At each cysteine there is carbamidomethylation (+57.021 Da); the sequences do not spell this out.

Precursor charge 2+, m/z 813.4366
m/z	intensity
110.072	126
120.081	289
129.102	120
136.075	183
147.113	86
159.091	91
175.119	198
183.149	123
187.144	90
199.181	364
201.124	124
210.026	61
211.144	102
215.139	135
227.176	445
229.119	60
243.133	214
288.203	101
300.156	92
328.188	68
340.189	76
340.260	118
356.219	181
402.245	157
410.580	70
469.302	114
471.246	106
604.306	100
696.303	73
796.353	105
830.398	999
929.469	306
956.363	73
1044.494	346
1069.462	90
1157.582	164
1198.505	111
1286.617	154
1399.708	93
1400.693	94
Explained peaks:
175.119	y1 +R
402.245	y3 +IN
604.306	y5 +SD
830.398	y7 +PE
929.469	y8 +V
1044.494	y9 +D
1157.582	y10 +L
1286.617	y11 +E
1399.708	y12 +L
227.176	b2 +II
340.260	b3 +L
469.302	b4 +E
199.181	a2
201.124	internal LD-CO
215.139	internal LE-CO
229.119	internal LD
243.133	internal LE
328.188	internal LDV
356.219	internal ILE
471.246	internal LELD
Ranking:
1. IILELDVPESDINR (99%)
Modifications: none | Formula: C71H120N18O25 | Calculated monoisotopic mass: 1624.8672 Da | Matched intensity: 67% | Bonds covered: 9 of 13 | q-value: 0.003 | Peptide ends: one end was not made by the enzyme

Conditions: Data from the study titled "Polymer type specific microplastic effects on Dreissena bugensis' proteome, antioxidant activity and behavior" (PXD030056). The sample was sourced from Dreissena rostriformis bugensis. Experimental condition: material: digestive gland. Digest: trypsin. Source instrument: Q Exactive HF-X.